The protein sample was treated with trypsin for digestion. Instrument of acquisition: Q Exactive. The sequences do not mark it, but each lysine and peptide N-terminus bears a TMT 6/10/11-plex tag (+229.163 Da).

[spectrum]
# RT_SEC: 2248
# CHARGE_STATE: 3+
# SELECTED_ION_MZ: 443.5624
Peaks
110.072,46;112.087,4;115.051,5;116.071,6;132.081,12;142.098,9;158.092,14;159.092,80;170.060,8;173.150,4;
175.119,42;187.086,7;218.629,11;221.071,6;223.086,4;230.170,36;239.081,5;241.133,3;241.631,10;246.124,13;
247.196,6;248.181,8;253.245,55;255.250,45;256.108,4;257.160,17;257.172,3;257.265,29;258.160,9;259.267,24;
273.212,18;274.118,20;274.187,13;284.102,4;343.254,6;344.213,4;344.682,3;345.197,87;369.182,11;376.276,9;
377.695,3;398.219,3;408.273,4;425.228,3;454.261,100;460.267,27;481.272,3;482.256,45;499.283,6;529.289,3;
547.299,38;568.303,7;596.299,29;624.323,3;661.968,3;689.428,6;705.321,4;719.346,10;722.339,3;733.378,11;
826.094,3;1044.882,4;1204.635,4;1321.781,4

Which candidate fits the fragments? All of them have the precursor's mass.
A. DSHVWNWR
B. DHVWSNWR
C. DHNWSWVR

C

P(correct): 99%
Matched peaks: a2+ (454.261), b1+ (345.197), imm W (159.092), imm H (110.072), b2+ (482.256), y1+ (175.119), y4+ (547.299), cleaved tag (230.170), b3+ (596.299), y3+ (460.267), int. WS (274.118), y2-NH3+ (257.160), y1-NH3+ (158.092), int. WS-CO (246.124), y2+ (274.187), y5+ (733.378), b2++ (241.631), a3+ (568.303), imm R-NH3 (112.087), int. WS-H2O (256.108), y4-H2O+ (529.289)